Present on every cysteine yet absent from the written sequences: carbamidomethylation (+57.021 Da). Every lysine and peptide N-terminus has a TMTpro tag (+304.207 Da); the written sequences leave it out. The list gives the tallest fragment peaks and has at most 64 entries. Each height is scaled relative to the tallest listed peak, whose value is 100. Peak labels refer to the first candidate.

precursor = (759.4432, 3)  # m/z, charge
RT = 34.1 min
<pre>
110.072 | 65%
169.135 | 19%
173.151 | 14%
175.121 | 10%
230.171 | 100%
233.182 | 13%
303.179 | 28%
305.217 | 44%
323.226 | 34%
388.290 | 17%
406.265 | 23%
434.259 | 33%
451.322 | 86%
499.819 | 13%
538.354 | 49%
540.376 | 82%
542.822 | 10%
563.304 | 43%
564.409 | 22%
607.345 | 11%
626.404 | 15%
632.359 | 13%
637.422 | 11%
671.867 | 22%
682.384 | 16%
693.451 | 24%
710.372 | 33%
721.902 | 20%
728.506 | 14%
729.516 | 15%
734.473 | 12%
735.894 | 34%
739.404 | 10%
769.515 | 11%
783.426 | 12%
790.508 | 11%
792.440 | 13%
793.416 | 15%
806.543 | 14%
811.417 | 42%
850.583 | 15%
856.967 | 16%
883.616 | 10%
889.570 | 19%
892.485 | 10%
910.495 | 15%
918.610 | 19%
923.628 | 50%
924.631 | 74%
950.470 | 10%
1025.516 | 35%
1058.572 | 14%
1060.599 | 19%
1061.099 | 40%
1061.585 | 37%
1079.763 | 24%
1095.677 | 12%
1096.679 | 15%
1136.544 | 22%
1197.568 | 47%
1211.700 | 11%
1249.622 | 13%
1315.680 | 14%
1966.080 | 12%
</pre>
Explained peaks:
ion	m/z
y1+ +K	451.322
y2+ +I	564.409
y3+ +E	693.451
y4+ +I	806.543
b4++	542.822
b5++ +E	607.345
b6++ +E	671.867
b7++ +Q	735.894
b8++ +I	792.440
b9++ +E	856.967
b8-H2O++	783.426
tag ion	305.217
Putative peptide: SKEMEEQIEIK
Chance of being right: 95%
Could also be: none
Modified residues: only the fixed ones
Matched intensity: 19%
Bonds covered: 7 of 10
Neutral mass: 2275.308 Da
Probably co-isolated: LASTLVHLGEYQAAVDGAR/3 at m/z 759.09, with y1+ 175.121, y3+ 303.179, b5+ 790.508, b6+ 889.570, y9+ 950.470, y11+ 1136.544, y12+ 1249.622

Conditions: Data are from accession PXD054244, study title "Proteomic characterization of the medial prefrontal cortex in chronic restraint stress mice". Sampled organism(s): Mus musculus. The sample: material: medial prefrontal cortex. The proteins had been digested by trypsin. Which instrument? Orbitrap Fusion Lumos.